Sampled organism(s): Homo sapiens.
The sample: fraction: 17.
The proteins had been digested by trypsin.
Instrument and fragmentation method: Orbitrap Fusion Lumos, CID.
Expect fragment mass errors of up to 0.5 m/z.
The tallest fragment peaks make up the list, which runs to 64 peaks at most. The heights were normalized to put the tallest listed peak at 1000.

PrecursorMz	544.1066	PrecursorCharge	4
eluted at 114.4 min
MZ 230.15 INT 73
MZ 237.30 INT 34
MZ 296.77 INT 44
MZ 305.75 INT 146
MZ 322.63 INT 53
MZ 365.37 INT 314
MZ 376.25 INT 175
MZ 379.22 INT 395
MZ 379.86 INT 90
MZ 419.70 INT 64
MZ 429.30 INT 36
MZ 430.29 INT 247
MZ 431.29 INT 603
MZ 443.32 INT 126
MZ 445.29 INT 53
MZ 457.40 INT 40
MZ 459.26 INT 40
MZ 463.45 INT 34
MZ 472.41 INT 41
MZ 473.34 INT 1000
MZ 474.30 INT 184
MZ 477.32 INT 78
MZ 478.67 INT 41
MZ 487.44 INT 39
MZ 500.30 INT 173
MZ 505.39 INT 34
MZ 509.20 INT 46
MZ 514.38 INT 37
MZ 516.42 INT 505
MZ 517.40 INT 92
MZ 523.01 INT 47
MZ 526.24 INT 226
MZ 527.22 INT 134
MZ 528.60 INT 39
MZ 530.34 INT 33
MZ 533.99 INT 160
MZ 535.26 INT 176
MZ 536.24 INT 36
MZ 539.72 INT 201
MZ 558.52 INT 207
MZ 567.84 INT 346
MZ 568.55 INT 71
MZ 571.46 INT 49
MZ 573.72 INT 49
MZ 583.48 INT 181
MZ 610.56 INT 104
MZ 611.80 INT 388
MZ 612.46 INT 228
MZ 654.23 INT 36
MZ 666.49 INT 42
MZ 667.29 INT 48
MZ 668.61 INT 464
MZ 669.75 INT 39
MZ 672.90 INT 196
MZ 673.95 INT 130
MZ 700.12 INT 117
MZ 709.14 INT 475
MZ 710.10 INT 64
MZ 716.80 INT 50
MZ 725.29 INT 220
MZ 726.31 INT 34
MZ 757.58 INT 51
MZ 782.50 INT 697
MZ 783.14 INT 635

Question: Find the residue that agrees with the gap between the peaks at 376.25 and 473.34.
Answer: Measured gap 97.09 versus residue mass 97.05: a match to proline (P).

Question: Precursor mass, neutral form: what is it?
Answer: First m/z − 1.00728, then × 4: 2172.397 Da.

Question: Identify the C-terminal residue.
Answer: Lysine, written K.

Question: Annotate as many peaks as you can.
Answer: 376.25 (y1 +K(tmt)) | 473.34 (y2 +P) | 610.56 (y3 +H) | 305.75 (y3^2+) | 709.14 (y11^2+) | 757.58 (b3 +(tmt)-K(tmt)GI) | 379.22 (b3^2+) | 533.99 (b6^2+ +PVL) | 583.48 (b7^2+ +V) | 611.80 (b8^2+ +G) | 668.61 (b9^2+ +L) | 782.50 (b11^2+ +LD) | 567.84 (b12^3+ +H) | 700.12 (y11-H2O^2+) | 725.29 (y4 or b10^2+) | 539.72 (p-H2O^4+) | 474.30 (y2 isotope)

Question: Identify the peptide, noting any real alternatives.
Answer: (tmt)-K(tmt)GIPVLVGLLDHPK(tmt) (0.99)